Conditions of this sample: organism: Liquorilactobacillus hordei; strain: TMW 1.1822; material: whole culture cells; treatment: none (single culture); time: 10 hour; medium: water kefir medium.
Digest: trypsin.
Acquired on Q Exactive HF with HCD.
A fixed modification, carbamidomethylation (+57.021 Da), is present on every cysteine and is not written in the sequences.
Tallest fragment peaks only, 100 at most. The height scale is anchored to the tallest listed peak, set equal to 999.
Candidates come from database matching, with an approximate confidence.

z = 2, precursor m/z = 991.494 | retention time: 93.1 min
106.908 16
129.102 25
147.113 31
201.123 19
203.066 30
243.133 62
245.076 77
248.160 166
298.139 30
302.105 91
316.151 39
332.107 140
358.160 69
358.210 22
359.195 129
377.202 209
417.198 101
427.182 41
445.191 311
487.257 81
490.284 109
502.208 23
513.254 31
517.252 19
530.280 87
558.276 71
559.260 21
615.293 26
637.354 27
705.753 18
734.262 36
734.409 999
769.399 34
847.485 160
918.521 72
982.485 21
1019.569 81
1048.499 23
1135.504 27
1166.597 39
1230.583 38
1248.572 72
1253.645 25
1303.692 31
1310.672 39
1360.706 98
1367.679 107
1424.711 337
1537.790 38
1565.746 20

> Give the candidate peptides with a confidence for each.
LSDELGGGSM(ox)TALPFIETK, probability 99%

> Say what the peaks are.
y1-H2O at 129.10; y1 at 147.11; b2 at 201.12; internal-SD at 203.07; internal-EL at 243.13; internal-DE at 245.08; y2 at 248.16; b3-H2O at 298.14; b3 at 316.15; internal-SDE at 332.11; internal-DEL at 358.16; internal-LPF at 358.21; y3-H2O at 359.20; y3 at 377.20; a4 at 417.20; b4-H2O at 427.18; b4 at 445.19; internal-PFIE at 487.26; y4 at 490.28; a5 at 530.28; b5 at 558.28; b6 at 615.29; y5 at 637.35; y6 at 734.41; y15++ at 769.40; y7 at 847.49; y8 at 918.52; parent-H2O++ at 982.49; y9 at 1019.57; b12 at 1135.50; y10 at 1166.60; b13-H2O at 1230.58; b13 at 1248.57; y11 at 1253.65; y13-CH4SO at 1303.69; y12 at 1310.67; y14-CH4SO at 1360.71; y13 at 1367.68; y14 at 1424.71; y15 at 1537.79